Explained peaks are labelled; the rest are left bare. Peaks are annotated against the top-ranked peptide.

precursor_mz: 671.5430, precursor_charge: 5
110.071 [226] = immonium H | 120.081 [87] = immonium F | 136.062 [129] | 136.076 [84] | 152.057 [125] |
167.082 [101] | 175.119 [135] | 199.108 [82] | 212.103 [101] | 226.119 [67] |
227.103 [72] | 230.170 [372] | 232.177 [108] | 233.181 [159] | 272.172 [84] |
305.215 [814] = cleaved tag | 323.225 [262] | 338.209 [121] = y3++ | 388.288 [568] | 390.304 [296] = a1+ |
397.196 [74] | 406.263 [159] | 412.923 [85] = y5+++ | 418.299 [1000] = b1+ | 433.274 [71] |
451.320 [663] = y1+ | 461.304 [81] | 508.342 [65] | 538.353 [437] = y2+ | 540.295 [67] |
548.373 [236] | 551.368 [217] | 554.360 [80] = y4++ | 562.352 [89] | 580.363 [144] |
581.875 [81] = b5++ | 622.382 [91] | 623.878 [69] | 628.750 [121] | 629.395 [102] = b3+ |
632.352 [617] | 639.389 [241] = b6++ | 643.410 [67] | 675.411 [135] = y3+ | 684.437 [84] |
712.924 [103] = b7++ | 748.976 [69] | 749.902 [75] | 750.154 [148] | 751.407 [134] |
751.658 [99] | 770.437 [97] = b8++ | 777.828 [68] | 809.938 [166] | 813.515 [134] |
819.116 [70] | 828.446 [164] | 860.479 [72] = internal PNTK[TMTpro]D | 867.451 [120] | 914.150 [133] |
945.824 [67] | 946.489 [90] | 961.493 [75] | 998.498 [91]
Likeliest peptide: [TMTpro]-IPNTK[TMTpro]DFDS[Phospho]S[Phospho]EDEK[TMTpro]HSK[TMTpro]
Probability: 99%
PTMs: a TMTpro tag on the N-terminus, a TMTpro tag on K5, phosphorylation on S9, phosphorylation on S10, a TMTpro tag on K14 and a TMTpro tag on K17; Formula: C115[13C]28H231N27[15N]8O51P2; Calculated monoisotopic mass: 3352.6736 Da; Matched intensity: 42%; Cleavages seen: 11 of 16; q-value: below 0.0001

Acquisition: The sample comes from Homo sapiens. Sample details: material: cortical organoids. The protease used was trypsin. Precursors were fragmented using HCD; instrument: Orbitrap Fusion Lumos.